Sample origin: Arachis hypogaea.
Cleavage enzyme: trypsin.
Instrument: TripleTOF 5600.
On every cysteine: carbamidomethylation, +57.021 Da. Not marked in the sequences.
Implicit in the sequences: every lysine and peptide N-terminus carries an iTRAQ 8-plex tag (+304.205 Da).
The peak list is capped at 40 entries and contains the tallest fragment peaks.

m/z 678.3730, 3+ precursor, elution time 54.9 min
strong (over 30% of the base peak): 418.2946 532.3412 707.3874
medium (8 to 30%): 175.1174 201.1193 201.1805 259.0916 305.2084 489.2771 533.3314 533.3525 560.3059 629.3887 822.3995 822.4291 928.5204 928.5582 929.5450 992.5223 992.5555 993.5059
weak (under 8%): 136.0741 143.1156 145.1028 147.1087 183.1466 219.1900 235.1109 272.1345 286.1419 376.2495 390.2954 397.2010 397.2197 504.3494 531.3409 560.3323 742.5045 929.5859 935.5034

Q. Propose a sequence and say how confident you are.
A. INPLADIGIDFASINR (confident)

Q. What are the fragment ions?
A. {"532.3412": "b_2", "707.3874": "y_6", "418.2946": "b_1", "992.5223": "y_9", "928.5582": "b_6", "175.1174": "y_1", "560.3059": "y_5", "822.3995": "y_7", "489.2771": "y_4", "629.3887": "b_3", "272.1345": "y_2-NH3", "504.3494": "a_2", "286.1419": "DIG internal", "935.5034": "y_8", "390.2954": "a_1"}

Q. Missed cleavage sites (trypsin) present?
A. No, none.

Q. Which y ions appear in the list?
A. y1, y4, y5, y6, y7, y8 and y9.

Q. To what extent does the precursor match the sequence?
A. The m/z should be 678.3826 in theory, so the error is -14.2 ppm.